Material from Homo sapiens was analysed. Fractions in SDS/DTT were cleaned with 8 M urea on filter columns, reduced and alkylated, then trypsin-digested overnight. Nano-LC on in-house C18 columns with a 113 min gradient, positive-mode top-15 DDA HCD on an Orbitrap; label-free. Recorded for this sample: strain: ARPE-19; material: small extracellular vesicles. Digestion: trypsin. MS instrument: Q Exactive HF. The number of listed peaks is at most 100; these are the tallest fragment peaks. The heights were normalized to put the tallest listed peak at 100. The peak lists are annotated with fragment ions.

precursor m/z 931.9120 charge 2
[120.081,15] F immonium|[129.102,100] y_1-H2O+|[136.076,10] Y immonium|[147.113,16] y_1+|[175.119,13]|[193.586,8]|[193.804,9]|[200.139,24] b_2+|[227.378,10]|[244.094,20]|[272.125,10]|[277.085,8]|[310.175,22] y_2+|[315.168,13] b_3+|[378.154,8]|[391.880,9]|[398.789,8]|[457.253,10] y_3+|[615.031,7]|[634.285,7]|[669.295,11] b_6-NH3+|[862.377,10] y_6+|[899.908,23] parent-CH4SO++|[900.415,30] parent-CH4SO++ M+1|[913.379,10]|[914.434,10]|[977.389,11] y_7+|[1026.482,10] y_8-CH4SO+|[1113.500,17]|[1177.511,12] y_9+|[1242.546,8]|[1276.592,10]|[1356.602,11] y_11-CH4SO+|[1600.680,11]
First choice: AKDQNESLDEEM[Oxidation]FYK (confidence 0.99)
Modifications: oxidation on M12
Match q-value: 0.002